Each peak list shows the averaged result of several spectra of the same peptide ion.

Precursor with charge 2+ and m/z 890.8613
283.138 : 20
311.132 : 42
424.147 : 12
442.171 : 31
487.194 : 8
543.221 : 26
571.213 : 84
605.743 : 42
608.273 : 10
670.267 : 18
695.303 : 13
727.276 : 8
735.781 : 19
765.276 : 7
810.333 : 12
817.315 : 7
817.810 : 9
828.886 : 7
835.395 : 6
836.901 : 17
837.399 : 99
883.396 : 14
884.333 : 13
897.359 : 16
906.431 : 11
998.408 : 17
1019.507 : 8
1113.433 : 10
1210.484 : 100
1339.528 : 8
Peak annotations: y6 = 608.273; y7 = 695.303; y8 = 810.333; y9 = 897.359; y10 = 998.408; y11 = 1113.433; y12 = 1210.484; y12++ = 605.743; y13 = 1339.528; y13++ = 670.267; y14++ = 735.781; y15++ = 817.315; b2 = 311.132; b3 = 442.171; b4 = 571.213; b7 = 884.333; y14-NH3++ = 727.276; b6-H2O = 765.276; a2 = 283.138; a4 = 543.221; internal YME = 424.147; y15++ isotope = 817.810
Shortlist:
1. FYMEPDTSDSGSMASR: 0.99
Formula: C73H109N19O29S2
Monoisotopic mass: 1779.7080 Da
Explained intensity: 76%
Order not fixed by the main ion series: G11-R16

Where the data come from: Material from Zea mays was analysed. Fragmentation: CID.